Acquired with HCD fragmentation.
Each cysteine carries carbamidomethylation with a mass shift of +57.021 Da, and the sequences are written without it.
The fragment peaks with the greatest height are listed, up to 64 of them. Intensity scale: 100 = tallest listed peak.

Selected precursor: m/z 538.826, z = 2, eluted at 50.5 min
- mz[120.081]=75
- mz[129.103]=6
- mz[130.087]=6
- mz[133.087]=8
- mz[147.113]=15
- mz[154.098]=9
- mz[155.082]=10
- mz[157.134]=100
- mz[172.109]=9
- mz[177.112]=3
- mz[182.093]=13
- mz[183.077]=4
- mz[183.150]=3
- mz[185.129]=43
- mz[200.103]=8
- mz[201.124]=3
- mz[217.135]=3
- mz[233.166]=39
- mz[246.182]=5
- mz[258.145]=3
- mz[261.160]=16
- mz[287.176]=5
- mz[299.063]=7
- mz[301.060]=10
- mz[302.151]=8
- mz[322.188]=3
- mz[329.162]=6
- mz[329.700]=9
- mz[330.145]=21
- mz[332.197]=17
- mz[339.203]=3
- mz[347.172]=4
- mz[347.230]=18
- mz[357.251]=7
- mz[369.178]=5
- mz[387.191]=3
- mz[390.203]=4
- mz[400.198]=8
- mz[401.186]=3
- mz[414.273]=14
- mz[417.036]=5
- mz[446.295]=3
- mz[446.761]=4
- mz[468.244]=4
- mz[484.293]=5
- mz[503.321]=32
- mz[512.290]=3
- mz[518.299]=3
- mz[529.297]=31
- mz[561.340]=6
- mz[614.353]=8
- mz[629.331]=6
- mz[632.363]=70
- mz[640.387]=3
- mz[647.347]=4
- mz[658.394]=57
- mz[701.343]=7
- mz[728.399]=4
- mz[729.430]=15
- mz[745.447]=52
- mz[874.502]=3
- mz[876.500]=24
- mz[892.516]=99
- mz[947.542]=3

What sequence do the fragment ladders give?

The uncharged mass of the precursor at m/z 538.826 (2+) is 1075.637 Da.

y series read C-terminus first; origin at water plus a proton (19.018):
y1 147.113: +128.095 = K
y2 246.182: +99.069 = V
y3 347.230: +101.048 = T
y4 446.295: +99.065 = V
y5 503.321: +57.026 = G
y6 632.363: +129.042 = E
y7 745.447: +113.084 = L/I
y8 892.516: +147.069 = F
What is left from the last y ion to MH+: 184.13 = possibly A + L/I

b ions, from the N-terminus, starting at a proton (1.007):
b2 185.129: +184.122 = possibly A + L/I
b3 332.197: +147.068 = F

Combined: [184.122]FLEGVTVK. These steps give only the mass of each gap. Mass does not tell L from I, so L stands for either.

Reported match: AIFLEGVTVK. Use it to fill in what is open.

The gap of 184.122 is AI, calculated 184.121.
Its calculated mass is 1075.628 Da, and the precursor gives 1075.637.

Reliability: 0.99
Annotation: immonium F at 120.081, y1-H2O at 129.103, y1-NH3 at 130.087, y1 at 147.113, a2 at 157.134, b2 at 185.129, VT internal at 201.124, IF-CO internal at 233.166, y2 at 246.182, GVT internal at 258.145, IF internal at 261.160, b3 at 332.197, y3 at 347.230, EGVT internal at 387.191, FLE internal at 390.203, y4 at 446.295, y8 2+ at 446.761, y5 at 503.321, y6-H2O at 614.353, y6 at 632.363, y7 at 745.447, y8-H2O at 874.502, y8 at 892.516